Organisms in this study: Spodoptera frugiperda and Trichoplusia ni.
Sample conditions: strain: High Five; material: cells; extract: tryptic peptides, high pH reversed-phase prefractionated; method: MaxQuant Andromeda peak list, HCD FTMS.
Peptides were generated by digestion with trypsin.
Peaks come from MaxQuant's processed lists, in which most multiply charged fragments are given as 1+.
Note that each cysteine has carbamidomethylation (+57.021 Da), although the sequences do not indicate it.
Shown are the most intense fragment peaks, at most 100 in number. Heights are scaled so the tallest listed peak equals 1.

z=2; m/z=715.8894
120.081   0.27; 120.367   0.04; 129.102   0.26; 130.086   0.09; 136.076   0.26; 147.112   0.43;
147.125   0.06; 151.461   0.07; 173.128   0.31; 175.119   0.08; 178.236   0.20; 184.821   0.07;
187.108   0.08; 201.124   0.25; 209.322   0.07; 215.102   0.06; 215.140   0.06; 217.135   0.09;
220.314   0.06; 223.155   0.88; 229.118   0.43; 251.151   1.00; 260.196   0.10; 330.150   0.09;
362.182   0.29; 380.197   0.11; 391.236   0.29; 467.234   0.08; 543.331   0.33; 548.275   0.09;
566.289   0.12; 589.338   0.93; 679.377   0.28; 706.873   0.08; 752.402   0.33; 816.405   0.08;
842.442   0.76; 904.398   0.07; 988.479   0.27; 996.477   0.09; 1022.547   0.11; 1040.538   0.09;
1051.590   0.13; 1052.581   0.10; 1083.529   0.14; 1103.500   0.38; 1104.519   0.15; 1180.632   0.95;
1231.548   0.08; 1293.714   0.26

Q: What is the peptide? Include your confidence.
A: HLESVLYPTMIK, 0.99

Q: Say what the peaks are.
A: 129.102 -> y1-H2O, 130.086 -> y1-NH3, 136.076 -> immonium Y, 147.112 -> y1, 187.108 -> internal SV, 223.155 -> a2, 251.151 -> b2, 260.196 -> y2, 330.150 -> internal PTM, 362.182 -> b3-H2O, 380.197 -> b3, 391.236 -> y3, 467.234 -> b4, 548.275 -> b5-H2O, 566.289 -> b5, 589.338 -> y5, 679.377 -> b6, 706.873 -> parent-H2O 2+, 752.402 -> y6, 842.442 -> b7, 1022.547 -> b9-H2O, 1040.538 -> b9, 1051.590 -> y9, 1180.632 -> y10, 1293.714 -> y11

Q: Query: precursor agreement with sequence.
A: Calculated m/z: 715.8892; error: +0.2 ppm.

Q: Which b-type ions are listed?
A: b2, b3, b4, b5, b6, b7 and b9.

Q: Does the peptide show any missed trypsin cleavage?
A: Missed cleavages: none.